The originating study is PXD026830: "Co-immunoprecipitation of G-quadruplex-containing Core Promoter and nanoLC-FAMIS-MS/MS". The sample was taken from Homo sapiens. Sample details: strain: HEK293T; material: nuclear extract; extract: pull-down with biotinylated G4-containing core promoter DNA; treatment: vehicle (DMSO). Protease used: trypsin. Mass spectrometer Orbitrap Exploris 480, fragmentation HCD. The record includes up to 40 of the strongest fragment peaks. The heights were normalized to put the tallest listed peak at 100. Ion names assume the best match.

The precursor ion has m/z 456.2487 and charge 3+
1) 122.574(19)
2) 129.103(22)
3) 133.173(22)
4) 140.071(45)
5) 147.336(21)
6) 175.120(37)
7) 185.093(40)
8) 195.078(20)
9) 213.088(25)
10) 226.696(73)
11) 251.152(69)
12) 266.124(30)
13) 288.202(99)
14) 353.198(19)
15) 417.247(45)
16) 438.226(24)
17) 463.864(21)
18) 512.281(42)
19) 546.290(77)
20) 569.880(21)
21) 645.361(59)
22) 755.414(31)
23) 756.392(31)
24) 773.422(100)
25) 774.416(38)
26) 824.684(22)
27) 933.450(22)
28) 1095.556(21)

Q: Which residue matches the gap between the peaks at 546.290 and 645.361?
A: For a gap of 99.071, the match is valine (V), with residue mass 99.068.

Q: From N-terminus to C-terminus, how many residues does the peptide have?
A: Number of residues: 11.

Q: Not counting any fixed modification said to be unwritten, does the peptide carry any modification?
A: No, none to report.

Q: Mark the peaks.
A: y1 at 175.12; y2 at 288.20; y3 at 417.25; y4 at 546.29; y5 at 645.36; y6 at 773.42; y8 2+ at 512.28; y6-H2O at 755.41; y6-NH3 at 756.39; b2-H2O at 213.09; int LH at 251.15; int HQ at 266.12

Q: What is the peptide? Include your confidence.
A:
  ETLLHQVEELR [very high, 99%]

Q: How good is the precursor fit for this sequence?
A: The theoretical value, m/z 456.2490, yields a relative error of -0.7 ppm.

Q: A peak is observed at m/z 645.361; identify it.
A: m/z: 645.361 | Ion: y5 | Description: the last 5 residues (VEELR), charge 1+